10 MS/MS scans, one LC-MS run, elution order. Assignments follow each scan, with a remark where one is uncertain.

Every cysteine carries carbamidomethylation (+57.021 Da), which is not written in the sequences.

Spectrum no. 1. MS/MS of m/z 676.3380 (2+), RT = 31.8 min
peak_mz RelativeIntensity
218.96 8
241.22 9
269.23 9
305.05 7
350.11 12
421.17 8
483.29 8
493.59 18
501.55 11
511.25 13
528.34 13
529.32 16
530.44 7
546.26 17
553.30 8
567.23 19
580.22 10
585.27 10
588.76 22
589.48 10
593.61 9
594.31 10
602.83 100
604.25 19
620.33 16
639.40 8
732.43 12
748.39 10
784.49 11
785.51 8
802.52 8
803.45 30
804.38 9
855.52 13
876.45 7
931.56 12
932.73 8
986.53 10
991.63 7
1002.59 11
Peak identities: y_5 at 604.25 | y_6 +K at 732.43 | y_7 +A at 803.45 | y_8 +K at 931.56 | y_9 +A at 1002.59 | b_2 +SM at 218.96 | b_3 +M at 350.11 | b_4 +A at 421.17 | b_6 +KA at 620.33 | b_7 +K at 748.39 | b_8 +K at 876.45 | b_9 +N[Deamidated] at 991.63 | b_10^2 +N at 553.30 | b_11^2 +V at 602.83 | y_7 isotope at 804.38 | y_8 isotope at 932.73
Rank 1: SMMAKAKKN[Deamidated]NVE
How sure: probable
Runners-up: SMMAKAKKNN[Deamidated]VE (outside chance)
Too few site-determining ions to place the modification firmly.
PTMs: deamidation on N9 | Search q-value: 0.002 | Taxon: Schizosaccharomyces pombe | Measured neutral mass: 1350.661 Da

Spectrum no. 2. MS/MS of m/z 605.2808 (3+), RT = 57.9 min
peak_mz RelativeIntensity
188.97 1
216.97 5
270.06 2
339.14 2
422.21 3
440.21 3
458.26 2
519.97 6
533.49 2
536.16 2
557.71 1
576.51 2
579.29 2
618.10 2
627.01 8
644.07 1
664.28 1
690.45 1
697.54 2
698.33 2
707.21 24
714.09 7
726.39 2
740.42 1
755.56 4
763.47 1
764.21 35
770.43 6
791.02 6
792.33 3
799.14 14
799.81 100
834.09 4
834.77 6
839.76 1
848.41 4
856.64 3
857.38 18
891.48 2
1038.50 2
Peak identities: y_7 at 792.33 | y_9 +FV at 1038.50 | y_9^2 at 519.97 | y_10^2 +I at 576.51 | y_11^2 +T at 627.01 | y_12^2 +C at 707.21 | y_13^2 +N at 764.21 | y_14^2 +A at 799.81 | y_15^2 +D at 857.38 | b_2 +TD at 216.97 | b_15^2 at 834.09
Rank 1: TDANCTIFVKKN[Deamidated]GSEE
How sure: probable
Runners-up: none found
PTMs: deamidation on N12 | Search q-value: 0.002 | Taxon: Schizosaccharomyces pombe | Measured neutral mass: 1812.821 Da

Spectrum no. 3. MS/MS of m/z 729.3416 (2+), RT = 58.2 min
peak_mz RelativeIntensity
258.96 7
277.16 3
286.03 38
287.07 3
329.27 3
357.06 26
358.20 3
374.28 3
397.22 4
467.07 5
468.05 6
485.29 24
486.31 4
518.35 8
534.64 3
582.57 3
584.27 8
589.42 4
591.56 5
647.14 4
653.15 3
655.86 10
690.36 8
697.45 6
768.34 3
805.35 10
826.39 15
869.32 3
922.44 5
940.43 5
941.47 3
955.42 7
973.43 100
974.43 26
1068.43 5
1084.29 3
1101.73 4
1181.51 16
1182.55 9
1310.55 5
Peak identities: y_2 +EE at 277.16 | y_4 +KI at 518.35 | y_5 +A at 589.42 | y_6 +T at 690.36 | y_7 +D at 805.35 | y_9 +PA at 973.43 | b_3 +[Delta:H(2)C(2)]-SGD at 286.03 | b_4 +A at 357.06 | b_5 +Q at 485.29 | b_7 +PA at 653.15 | b_8 +D at 768.34 | b_9 +T at 869.32 | b_10 +A at 940.43 | b_11 +K at 1068.43 | b_12 +I at 1181.51 | b_13 +E at 1310.55 | b_13^2 at 655.86 | y_2-H2O at 258.96 | y_9-H2O at 955.42 | b_5-H2O at 467.07 | b_5-NH3 at 468.05 | b_10-H2O at 922.44 | b_4 isotope at 358.20 | b_5 isotope at 486.31 | b_10 isotope at 941.47 | y_9 isotope at 974.43 | b_12 isotope at 1182.55
Rank 1: [Delta:H(2)C(2)]-SGDAQPADTAKIEE
How sure: probable
Runners-up: none found
PTMs: an acetaldehyde adduct on the N-terminus | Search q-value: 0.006 | Taxon: Schizosaccharomyces pombe | Measured neutral mass: 1456.669 Da

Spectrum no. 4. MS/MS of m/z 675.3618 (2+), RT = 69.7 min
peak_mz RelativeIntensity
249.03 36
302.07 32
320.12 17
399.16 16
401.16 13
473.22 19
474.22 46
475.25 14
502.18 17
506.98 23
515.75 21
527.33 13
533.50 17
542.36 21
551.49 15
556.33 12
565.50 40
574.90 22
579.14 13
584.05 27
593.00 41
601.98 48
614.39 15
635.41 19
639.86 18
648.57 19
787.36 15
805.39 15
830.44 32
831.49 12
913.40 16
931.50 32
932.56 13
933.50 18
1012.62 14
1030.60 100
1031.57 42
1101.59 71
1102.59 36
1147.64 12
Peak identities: y_2 +TE at 249.03 | y_3 +A at 320.12 | y_8 at 805.39 | y_9 +K at 933.50 | y_11 +TL at 1147.64 | b_8 at 830.44 | b_9 +T at 931.50 | b_10 +V at 1030.60 | b_10^2 at 515.75 | b_11 +A at 1101.59 | b_11^2 at 551.49 | b_12^2 +T at 601.98 | y_3-H2O at 302.07 | y_4-H2O at 401.16 | y_5-H2O at 502.18 | y_8-H2O at 787.36 | b_4-H2O at 399.16 | b_5-H2O at 527.33 | b_9-H2O at 913.40 | b_10-H2O at 1012.62 | b_8 isotope at 831.49 | b_9 isotope at 932.56 | b_10 isotope at 1031.57 | b_11 isotope at 1102.59
Rank 1: TTTLKN[Deamidated]GLTVATE
How sure: probable
Runners-up: none found
PTMs: deamidation on N6 | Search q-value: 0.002 | Taxon: Schizosaccharomyces pombe | Measured neutral mass: 1348.709 Da

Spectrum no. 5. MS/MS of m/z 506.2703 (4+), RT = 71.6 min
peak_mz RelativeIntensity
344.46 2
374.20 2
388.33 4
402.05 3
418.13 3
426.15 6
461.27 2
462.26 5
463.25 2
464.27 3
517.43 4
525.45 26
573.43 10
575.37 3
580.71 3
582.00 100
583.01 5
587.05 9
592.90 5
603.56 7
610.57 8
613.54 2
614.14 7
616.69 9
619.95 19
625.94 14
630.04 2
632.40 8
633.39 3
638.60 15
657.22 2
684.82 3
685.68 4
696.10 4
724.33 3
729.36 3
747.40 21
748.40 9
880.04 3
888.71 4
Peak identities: y_4 at 462.26 | y_5 +L at 575.37 | y_6 +G at 632.40 | y_7 +N[Deamidated] at 747.40 | y_11^2 at 587.05 | b_9^2 at 461.27 | b_10^2 +Q at 525.45 | b_11^2 +L at 582.00 | b_12^2 +L at 638.60 | b_13^2 +N[Deamidated] at 696.10 | b_14^2 +G at 724.33 | b_17^2 +LKS at 888.71 | b_18^3 +V at 625.94 | y_7-H2O at 729.36 | y_6 isotope at 633.39 | y_7 isotope at 748.40
Rank 1: GLKHDANNAQLLN[Deamidated]GLKSVE
How sure: probable
Runners-up: none found
PTMs: deamidation on N13 | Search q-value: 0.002 | Taxon: Schizosaccharomyces pombe | Measured neutral mass: 2021.052 Da

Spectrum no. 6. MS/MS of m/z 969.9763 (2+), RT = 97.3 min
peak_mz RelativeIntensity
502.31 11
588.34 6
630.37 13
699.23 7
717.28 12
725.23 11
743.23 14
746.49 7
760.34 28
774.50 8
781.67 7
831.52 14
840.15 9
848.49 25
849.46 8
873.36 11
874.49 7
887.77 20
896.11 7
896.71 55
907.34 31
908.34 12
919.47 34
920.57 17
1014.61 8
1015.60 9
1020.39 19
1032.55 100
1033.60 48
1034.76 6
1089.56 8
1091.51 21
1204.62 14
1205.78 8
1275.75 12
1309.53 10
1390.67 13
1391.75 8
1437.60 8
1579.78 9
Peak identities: y_9 at 907.34 | y_10 +I at 1020.39 | y_11 +A at 1091.51 | y_13 +SM at 1309.53 | y_14 +Q at 1437.60 | b_4 at 502.31 | b_5 +Q at 630.37 | b_7 +SM at 848.49 | b_8 +A at 919.47 | b_9 +I at 1032.55 | b_10 +G at 1089.56 | b_11 +D at 1204.62 | b_12 +A at 1275.75 | b_13 +D at 1390.67 | b_14^2 +T at 746.49 | b_17^2 +SNV at 896.71 | b_7-NH3 at 831.52 | b_9-H2O at 1014.61 | b_9-NH3 at 1015.60 | y_7-H2O or b_6 at 717.28 | b_7 isotope at 849.46 | y_9 isotope at 908.34 | b_8 isotope at 920.57 | b_9 isotope at 1033.60 | b_11 isotope at 1205.78 | b_13 isotope at 1391.75
Rank 1: KFLIQSMAIGDADTSNVE
How sure: secure
Runners-up: none found
PTMs: none | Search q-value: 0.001 | Taxon: Schizosaccharomyces pombe | Measured neutral mass: 1937.938 Da | Cleavage: one end was not made by the enzyme

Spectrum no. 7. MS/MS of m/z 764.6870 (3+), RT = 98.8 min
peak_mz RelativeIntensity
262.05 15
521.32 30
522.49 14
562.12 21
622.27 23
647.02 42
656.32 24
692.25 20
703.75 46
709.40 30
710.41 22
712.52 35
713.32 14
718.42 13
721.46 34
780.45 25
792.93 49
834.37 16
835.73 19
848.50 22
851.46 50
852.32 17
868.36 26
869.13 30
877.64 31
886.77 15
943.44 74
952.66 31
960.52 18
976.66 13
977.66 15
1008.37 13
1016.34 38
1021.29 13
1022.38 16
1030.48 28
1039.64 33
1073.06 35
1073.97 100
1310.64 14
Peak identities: y_2 +NE at 262.05 | y_5 +TMK at 622.27 | y_6 +S at 709.40 | y_7 +A at 780.45 | y_8 +A at 851.46 | b_14^2 at 721.46 | b_20^2 at 1016.34 | b_21^2 +N at 1073.06 | y_8-NH3 at 834.37 | b_13-H2O at 1310.64 | b_14-H2O^2 at 712.52 | y_4 or b_5 at 521.32 | b_18-H2O^2 or y_17-H2O^2 at 877.64 | y_17^2 or b_18^2 at 886.77 | y_8 isotope at 852.32
Rank 1: SQSAFAFDNTATSIAASTMKNE
How sure: probable
Runners-up: none found
PTMs: none | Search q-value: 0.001 | Taxon: Schizosaccharomyces pombe | Measured neutral mass: 2291.039 Da | Cleavage: one end was not made by the enzyme

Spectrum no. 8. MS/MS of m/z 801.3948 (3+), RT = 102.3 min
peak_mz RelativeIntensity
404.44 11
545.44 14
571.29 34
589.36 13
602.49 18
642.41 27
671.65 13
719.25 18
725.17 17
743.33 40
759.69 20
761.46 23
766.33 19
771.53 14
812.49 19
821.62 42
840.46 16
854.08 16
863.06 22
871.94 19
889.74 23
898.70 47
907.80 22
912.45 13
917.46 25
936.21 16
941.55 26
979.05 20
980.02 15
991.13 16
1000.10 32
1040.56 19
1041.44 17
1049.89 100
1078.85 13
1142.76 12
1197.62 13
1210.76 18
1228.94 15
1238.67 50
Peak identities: y_4 at 404.44 | y_6 +GQ at 589.36 | y_8 +TA at 761.46 | b_6 at 545.44 | b_7 +G at 602.49 | b_10 +TVD at 917.46 | b_14^2 at 671.65 | b_17^2 +DNA at 821.62 | b_18^2 +T at 871.94 | b_19^2 +A at 907.80 | b_20^2 +G at 936.21 | b_21^2 +Q at 1000.10 | b_22^2 +V at 1049.89 | y_7-H2O at 642.41 | b_17-H2O^2 at 812.49 | b_18-H2O^2 at 863.06 | b_19-H2O^2 at 898.70 | b_21-H2O^2 at 991.13 | b_22-H2O^2 at 1040.56
Rank 1: VTDSAAGTVDPTILDNATAGQVGQT
How sure: probable
Runners-up: none found
PTMs: none | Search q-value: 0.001 | Taxon: Schizosaccharomyces pombe | Measured neutral mass: 2401.163 Da | Cleavage: one end was not made by the enzyme

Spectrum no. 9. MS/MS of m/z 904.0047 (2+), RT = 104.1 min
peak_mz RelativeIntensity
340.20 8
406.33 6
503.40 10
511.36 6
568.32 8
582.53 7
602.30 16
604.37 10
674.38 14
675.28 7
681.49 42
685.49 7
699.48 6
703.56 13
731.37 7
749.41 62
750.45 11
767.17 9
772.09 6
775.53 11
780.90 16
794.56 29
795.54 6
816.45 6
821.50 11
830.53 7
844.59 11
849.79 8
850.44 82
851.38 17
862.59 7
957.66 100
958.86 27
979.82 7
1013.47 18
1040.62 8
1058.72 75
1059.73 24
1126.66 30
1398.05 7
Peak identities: y_6 at 749.41 | y_7 +T at 850.44 | y_8 +Y at 1013.47 | y_9 +L at 1126.66 | b_6 at 582.53 | b_7 +V at 681.49 | b_8 +L at 794.56 | b_9 +Y at 957.66 | b_10 +T at 1058.72 | b_13 +PNQ at 1398.05 | b_13^2 at 699.48 | b_14^2 +Y at 780.90 | b_15^2 +V at 830.53 | y_6-H2O at 731.37 | b_10-H2O at 1040.62 | y_6 isotope at 750.45 | b_8 isotope at 795.54 | y_7 isotope at 851.38 | b_9 isotope at 958.86 | b_10 isotope at 1059.73
Rank 1: IGIKGLVLYTPNQYVE
How sure: secure
Runners-up: none found
PTMs: none | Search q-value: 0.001 | Taxon: Schizosaccharomyces pombe | Measured neutral mass: 1805.995 Da | Cleavage: one end was not made by the enzyme

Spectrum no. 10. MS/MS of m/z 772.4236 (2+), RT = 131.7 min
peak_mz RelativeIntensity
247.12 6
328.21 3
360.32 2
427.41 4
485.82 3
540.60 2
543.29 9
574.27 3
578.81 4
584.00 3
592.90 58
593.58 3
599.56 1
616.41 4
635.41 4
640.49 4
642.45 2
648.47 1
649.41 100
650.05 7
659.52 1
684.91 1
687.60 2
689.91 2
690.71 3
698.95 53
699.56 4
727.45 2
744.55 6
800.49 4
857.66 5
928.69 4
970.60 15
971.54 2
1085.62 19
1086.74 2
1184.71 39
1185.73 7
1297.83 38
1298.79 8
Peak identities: y_2 +VE at 247.12 | y_3 +L at 360.32 | y_5 +DV at 574.27 | y_6 +L at 687.60 | y_7 +L at 800.49 | y_8 +Q at 928.69 | b_5 at 616.41 | b_6 +Q at 744.55 | b_7 +L at 857.66 | b_8 +L at 970.60 | b_9 +D at 1085.62 | b_9^2 at 543.29 | b_10 +V at 1184.71 | b_10^2 at 592.90 | b_11 +L at 1297.83 | b_11^2 at 649.41 | b_12^2 +V at 698.95 | b_6-NH3 at 727.45 | b_8 isotope at 971.54 | b_9 isotope at 1086.74 | b_10 isotope at 1185.73 | b_11 isotope at 1298.79
Rank 1: [Delta:H(2)C(2)]-KM[Oxidation]NSLQLLDVLVE
How sure: favoured
Runners-up: none found
Measured neutral mass: 1542.833 Da

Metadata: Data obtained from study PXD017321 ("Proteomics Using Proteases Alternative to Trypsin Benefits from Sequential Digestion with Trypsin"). Sample species: Schizosaccharomyces pombe OY26. Sample conditions: strain: oy26; material: whole cell lysate; extract: in-gel digest with GluC. The digestion used Glu-C. Instrument = LTQ Orbitrap Elite; fragmentation = CID. Fragment tolerance: 0.5 m/z.